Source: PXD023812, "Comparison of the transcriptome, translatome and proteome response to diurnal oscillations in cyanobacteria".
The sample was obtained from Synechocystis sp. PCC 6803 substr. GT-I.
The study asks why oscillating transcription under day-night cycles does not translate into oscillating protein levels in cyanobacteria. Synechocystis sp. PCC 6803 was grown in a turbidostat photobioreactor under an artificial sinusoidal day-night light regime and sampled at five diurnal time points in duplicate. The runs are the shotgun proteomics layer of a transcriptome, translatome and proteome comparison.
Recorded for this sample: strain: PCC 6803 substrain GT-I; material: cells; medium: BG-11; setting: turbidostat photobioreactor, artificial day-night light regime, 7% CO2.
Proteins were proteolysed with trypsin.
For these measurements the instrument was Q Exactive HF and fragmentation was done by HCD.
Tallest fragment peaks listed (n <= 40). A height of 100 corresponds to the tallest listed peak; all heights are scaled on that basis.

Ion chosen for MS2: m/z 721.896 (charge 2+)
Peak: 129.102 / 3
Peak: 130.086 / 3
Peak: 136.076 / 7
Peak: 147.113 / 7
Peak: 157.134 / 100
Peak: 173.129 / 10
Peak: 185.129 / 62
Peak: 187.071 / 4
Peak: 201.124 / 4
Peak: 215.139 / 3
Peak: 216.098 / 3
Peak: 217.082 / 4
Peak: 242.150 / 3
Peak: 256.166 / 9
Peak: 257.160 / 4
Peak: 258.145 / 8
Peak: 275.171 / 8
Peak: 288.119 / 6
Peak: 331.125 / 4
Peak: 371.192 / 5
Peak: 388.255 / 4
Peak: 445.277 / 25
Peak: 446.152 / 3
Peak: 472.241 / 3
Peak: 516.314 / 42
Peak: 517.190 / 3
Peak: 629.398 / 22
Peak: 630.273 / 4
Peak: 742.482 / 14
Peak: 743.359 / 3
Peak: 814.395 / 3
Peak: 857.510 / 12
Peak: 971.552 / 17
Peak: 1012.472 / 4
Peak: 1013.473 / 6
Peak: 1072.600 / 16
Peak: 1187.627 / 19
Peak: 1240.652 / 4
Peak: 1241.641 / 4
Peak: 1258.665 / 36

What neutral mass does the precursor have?
A neutral mass of 1441.777 Da follows from (m/z − 1.00728) × 2.

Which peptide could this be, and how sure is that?
AIADTNDLIAGLQK
Estimated probability: 99%

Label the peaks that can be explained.
129.102 y1-H2O, 130.086 y1-NH3, 147.113 y1, 157.134 a2, 185.129 b2, 187.071 int. AD, 216.098 int. TN, 217.082 int. DT, 242.150 int. LQ, 256.166 b3, 257.160 y2-H2O, 258.145 y2-NH3, 275.171 y2, 288.119 int. ADT, 331.125 int. DTN, 371.192 b4, 388.255 y3, 445.277 y4, 446.152 int. DTND, 472.241 b5, 516.314 y5, 629.398 y6, 742.482 y7, 814.395 b8, 857.510 y8, 971.552 y9, 1072.600 y10, 1187.627 y11, 1240.652 y12-H2O, 1241.641 y12-NH3, 1258.665 y12

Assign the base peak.
For m/z 157.134, the assignment is a2: the first 2 residues (AI), charge 1+, minus CO.

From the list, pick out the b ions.
b2, b3, b4, b5 and b8.